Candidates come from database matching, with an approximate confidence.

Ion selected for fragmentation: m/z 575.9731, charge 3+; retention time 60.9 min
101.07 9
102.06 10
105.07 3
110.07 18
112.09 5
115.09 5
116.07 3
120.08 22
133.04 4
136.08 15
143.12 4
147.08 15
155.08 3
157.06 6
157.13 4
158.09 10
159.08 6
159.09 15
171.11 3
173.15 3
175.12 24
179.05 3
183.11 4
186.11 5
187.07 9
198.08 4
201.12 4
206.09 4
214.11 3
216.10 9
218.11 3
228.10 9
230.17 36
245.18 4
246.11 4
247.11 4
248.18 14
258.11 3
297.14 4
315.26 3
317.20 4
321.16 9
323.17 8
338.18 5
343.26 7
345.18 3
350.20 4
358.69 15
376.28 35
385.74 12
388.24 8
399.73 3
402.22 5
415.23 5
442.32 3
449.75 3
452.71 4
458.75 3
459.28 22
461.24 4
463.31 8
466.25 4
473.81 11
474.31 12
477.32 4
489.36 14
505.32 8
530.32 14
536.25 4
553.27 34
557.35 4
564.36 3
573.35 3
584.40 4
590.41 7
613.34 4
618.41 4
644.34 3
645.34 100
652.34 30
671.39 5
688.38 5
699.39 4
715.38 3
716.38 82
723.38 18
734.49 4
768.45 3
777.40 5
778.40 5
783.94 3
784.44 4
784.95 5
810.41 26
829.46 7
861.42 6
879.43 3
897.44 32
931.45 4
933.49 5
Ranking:
1. [+229.1629]-SAAADALSSAVSQYR [0.99]
Chemical formula: C70[13C]4H121N20[15N]O26
Calculated monoisotopic mass: 1724.8896 Da
Error: +4.5 ppm
Matched intensity: 58%
Backbone bonds with an ion: 14 of 14
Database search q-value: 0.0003
Observed mass: 1724.897 Da
Order not fixed by the main ion series: none
Fragment annotation:
101.07	imm. Q
112.09	imm. R-NH3
136.08	imm. Y
143.12	internal AV-CO
158.09	y1-NH3
159.08	internal SA
171.11	internal AV
175.12	y1
183.11	internal LS-H2O
187.07	internal AD
201.12	internal LS
216.10	internal SQ
228.10	internal SSA-H2O
230.17	intact tag
246.11	internal SSA
258.11	internal AAD
317.20	b1
321.16	y2-NH3
338.18	y2
345.18	internal SSAV
388.24	b2
459.28	b3
466.25	y3
530.32	b4
536.25	y4-NH3
553.27	y4
645.34	b5
652.34	y5
688.38	a6
716.38	b6
723.38	y6
810.41	y7
829.46	b7
879.43	y8-H2O
897.44	y8

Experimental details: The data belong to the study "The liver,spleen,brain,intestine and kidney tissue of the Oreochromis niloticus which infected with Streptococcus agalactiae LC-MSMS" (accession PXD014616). Source organism: Oreochromis niloticus niloticus. Proteolysis: trypsin. Tandem mass spectra were obtained on Q Exactive by means of HCD fragmentation.